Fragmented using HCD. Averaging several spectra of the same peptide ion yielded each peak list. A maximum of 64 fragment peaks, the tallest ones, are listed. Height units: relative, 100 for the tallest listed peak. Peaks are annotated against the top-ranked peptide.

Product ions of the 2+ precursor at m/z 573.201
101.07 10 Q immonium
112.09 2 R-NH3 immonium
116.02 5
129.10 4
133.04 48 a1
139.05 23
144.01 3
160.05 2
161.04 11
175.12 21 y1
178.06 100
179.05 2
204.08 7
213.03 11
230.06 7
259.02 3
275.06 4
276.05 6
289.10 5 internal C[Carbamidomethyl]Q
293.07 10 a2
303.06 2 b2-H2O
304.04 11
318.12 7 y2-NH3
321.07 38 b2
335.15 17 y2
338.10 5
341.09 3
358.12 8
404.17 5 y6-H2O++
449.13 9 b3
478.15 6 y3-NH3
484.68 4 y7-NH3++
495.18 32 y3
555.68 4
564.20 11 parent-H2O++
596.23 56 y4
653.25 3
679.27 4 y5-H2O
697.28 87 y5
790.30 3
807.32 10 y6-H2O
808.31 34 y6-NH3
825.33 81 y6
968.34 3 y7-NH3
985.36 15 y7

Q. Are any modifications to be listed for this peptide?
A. Yes; carbamidomethylation on C1, carbamidomethylation on C2, carbamidomethylation on C6 and carbamidomethylation on C7.

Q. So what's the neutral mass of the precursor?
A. Take the m/z, subtract 1.00728, multiply what remains by 2, and you get 1144.387 Da.

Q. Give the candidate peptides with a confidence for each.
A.
* C[Carbamidomethyl]C[Carbamidomethyl]QTTC[Carbamidomethyl]C[Carbamidomethyl]R	99%